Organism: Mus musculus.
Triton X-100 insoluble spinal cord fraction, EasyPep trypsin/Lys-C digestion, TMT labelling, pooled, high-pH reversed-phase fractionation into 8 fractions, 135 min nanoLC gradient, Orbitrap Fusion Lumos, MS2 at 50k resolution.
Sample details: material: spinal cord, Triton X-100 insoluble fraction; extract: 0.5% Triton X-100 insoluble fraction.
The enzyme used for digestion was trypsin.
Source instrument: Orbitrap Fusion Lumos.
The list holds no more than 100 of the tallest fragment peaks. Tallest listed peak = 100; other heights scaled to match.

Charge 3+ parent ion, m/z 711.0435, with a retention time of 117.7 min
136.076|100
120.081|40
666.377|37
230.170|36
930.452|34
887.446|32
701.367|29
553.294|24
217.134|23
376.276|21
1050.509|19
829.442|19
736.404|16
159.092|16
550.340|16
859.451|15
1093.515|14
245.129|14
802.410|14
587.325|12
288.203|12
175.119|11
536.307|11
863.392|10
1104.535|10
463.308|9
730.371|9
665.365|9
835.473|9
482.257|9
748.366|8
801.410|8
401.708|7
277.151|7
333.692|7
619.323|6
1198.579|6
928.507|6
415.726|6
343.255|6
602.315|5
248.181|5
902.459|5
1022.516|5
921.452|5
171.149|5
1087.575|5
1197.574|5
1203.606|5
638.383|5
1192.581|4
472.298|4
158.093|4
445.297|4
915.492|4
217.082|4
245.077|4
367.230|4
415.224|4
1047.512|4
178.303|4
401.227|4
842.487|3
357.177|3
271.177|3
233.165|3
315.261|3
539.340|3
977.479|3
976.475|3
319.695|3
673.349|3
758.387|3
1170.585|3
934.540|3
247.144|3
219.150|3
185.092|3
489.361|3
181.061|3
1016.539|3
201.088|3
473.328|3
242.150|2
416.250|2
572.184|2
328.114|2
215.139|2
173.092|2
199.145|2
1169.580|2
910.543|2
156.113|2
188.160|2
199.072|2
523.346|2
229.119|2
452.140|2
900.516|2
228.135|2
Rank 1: (tmt)-HDALYVVGALDEAMELR - high, 99%
Elemental formula: C91[13C]4H152N23[15N]O29S; Theoretical neutral mass: 2130.0982 Da; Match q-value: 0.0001
Marked peaks: imm. Y = 136.08, y1-NH3 = 158.09, y1 = 175.12, int VGA = 228.14, tag ion = 230.17, int GAL = 242.15, y2-NH3 = 271.18, b3^2+ = 277.15, y2 = 288.20, b4^2+ = 333.69, int GALD = 357.18, b1 = 367.23, b5^2+ = 415.22, b2 = 482.26, b3 = 553.29, y5 = 619.32, a4 = 638.38, b4 = 666.38, y6 = 748.37, b5 = 829.44, y7 = 863.39, a6 = 900.52, b6 = 928.51, y8 = 976.48, y8 isotope = 977.48, y9 = 1047.51, y10 = 1104.54, y11 = 1203.61
Probable co-eluting peptide: (tmt)-IEDNWYFVVADSSK(tmt) (3+), giving y1 = 376.28, y2 = 463.31, b2 = 472.30, y3 = 550.34, b3 = 587.33, y4 = 665.37, b4 = 701.37, y5 = 736.40, y6 = 835.47, b5 = 887.45, y7 = 934.54, b6 = 1050.51, b7 = 1197.57